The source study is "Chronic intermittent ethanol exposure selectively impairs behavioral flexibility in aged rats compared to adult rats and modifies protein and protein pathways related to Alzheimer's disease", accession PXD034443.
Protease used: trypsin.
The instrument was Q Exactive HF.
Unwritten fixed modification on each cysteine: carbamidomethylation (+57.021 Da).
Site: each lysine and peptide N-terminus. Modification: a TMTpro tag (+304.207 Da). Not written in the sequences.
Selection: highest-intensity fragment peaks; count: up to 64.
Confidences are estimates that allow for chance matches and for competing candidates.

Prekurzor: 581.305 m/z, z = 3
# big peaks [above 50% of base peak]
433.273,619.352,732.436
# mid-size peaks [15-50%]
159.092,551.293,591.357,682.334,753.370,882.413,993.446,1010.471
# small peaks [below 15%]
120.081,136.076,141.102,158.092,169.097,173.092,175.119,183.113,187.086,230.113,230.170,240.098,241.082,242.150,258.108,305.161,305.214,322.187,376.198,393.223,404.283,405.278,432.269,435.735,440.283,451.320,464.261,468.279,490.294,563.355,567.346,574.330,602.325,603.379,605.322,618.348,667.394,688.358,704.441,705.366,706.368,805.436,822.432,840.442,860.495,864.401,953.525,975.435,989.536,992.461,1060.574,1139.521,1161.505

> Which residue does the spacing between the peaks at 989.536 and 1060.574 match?
The gap equals 71.038 and corresponds to alanine (A), which has a residue mass of 71.037.

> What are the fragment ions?
- 175.119: y1 +R
- 322.187: y2 +F
- 393.223: y3 +A
- 464.261: y4 +A
- 551.293: y5 +S
- 682.334: y6 +M
- 753.370: y7 +A
- 882.413: y8 +E
- 1010.471: y9 +Q
- 433.273: b1 +Q
- 619.352: b2 +W
- 732.436: b3 +L
- 860.495: b4 +Q
- 989.536: b5 +E
- 1060.574: b6 +A
- 158.092: y1-NH3
- 305.161: y2-NH3
- 376.198: y3-NH3
- 864.401: y8-H2O
- 992.461: y9-H2O
- 993.446: y9-NH3
- 602.325: b2-NH3
- 405.278: a1
- 591.357: a2
- 704.441: a3
- 230.113: int. SAA
- 240.098: int. QE-H2O
- 242.150: int. LQ
- 258.108: int. QE
- 120.081: F immonium
- 159.092: W immonium
- 305.214: cleaved tag

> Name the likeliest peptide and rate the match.
  QWLQEAMSAAFR, very high, 99%

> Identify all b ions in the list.
b1, b2, b3, b4, b5 and b6.